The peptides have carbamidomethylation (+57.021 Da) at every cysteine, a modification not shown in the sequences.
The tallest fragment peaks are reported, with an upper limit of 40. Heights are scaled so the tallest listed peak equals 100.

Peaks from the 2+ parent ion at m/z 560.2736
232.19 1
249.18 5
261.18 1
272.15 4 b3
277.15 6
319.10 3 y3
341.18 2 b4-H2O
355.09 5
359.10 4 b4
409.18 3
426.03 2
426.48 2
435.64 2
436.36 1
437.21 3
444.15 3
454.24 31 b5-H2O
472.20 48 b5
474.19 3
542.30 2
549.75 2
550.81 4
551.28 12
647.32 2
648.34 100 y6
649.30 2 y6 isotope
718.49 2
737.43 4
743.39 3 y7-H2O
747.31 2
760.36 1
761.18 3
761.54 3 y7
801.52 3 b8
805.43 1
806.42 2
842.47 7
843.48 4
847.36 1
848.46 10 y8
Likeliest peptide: GDVSLPTMSGR
ID confidence: 99%
PTMs: none; Theoretical neutral mass: 1118.5390 Da; Share of listed intensity explained: 71%; Cleavages seen: 4 of 10; From protein: Lipoyl-binding domain-containing protein (AB1Y20_006691, A0AB34J1H3); Protein's organism: Prymnesium parvum; Measured neutral mass: 1118.533 Da; Order not shown by the fragments: G1-V3, P6-M8, S9-R11

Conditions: Organism: Prymnesium parvum. Proteolysis was carried out with trypsin. Instrument used: Orbitrap Fusion. Fragmentation used: CID. Fragments were measured at unit resolution, so match them within 0.5 m/z.